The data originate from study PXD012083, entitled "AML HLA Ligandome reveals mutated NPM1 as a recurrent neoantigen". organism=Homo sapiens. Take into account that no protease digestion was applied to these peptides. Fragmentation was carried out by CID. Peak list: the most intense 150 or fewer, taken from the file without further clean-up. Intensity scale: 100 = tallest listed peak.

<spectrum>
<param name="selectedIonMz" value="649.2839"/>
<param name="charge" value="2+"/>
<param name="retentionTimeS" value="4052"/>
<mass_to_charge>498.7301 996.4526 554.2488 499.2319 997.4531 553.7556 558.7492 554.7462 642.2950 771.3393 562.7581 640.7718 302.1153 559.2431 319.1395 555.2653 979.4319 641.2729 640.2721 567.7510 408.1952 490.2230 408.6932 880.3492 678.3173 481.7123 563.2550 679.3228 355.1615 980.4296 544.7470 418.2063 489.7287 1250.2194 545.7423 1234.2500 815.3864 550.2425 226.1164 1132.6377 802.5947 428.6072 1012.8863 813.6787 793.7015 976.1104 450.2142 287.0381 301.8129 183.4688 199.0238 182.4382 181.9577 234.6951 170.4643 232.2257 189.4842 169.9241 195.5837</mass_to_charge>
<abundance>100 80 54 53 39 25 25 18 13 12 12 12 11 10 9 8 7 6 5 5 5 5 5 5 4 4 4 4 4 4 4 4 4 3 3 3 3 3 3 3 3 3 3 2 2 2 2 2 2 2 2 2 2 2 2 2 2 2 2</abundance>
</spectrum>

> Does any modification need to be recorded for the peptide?
Yes, this peptide carries acetylation on the N-terminus.

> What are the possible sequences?
[+42.0106]-MQPQESHVHY
Match confidence: secure, 99%

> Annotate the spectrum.
319.1395	y(2)
418.2063	y(3)
555.2653	y(4)
642.2950	y(5)
771.3393	y(6)
996.4526	y(8)
498.7301	y(8)^2
562.7581	y(9)^2
302.1153	b(2)
880.3492	b(7)
979.4319	b(8)
490.2230	b(8)^2
558.7492	b(9)^2
489.7287	y(8)-H2O^2
553.7556	y(9)-H2O^2
554.2488	y(9)-NH3^2
481.7123	b(8)-NH3^2
550.2425	b(9)-NH3^2
640.2721	p-H2O^2
640.7718	p-NH3^2
226.1164	int. QP
355.1615	int. PQE
678.3173	int. PQESHV
499.2319	y(8)^2 iso1
554.7462	y(9)-NH3^2 iso1
563.2550	y(9)^2 iso1
641.2729	p-NH3^2 iso1
980.4296	b(8) iso1
997.4531	y(8) iso1

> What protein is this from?
Small integral membrane protein 1 (SMIM1, B2RUZ4), residues 1 to 10.